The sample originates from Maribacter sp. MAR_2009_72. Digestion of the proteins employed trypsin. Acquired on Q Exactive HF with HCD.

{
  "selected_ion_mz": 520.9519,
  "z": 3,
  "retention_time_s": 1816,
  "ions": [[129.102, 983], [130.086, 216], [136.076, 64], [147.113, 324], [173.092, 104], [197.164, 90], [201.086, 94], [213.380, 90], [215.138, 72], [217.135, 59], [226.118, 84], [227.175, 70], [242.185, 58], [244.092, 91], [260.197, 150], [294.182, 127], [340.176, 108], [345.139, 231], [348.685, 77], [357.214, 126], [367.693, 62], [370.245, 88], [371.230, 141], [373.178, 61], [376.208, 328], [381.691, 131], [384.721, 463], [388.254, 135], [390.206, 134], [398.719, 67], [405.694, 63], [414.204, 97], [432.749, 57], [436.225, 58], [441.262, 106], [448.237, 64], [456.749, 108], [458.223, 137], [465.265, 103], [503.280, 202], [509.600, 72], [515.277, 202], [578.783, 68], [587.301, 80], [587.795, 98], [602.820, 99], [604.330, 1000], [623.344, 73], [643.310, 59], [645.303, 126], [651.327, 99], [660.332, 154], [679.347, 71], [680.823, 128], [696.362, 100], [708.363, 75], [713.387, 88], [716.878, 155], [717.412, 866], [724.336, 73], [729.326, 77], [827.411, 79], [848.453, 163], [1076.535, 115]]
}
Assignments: y1-H2O+ = 129.102, y1-NH3+ = 130.086, y1+ = 147.113, internal LT = 215.138, b2+ = 242.185, internal DQ = 244.092, y2+ = 260.197, internal TDQ = 345.139, b6-NH3++ = 348.685, b3+ = 357.214, y3-H2O+ = 370.245, y3-NH3+ = 371.230, y3+ = 388.254, b7-NH3++ = 414.204, internal LTDQ = 458.223, y4+ = 503.280, precursor-NH3+++ = 515.277, b10-NH3++ = 578.783, b10++ = 587.301, y10++ = 602.820, y5+ = 604.330, b11++ = 651.327, y11++ = 660.332, b6-NH3+ = 696.362, y12-NH3++ = 708.363, b6+ = 713.387, y12++ = 716.878, y6+ = 717.412, b7-NH3+ = 827.411, y7+ = 848.453, y9+ = 1076.535
Interpretation: KLDKNNMLTDQIK, confident
Matched intensity: 65%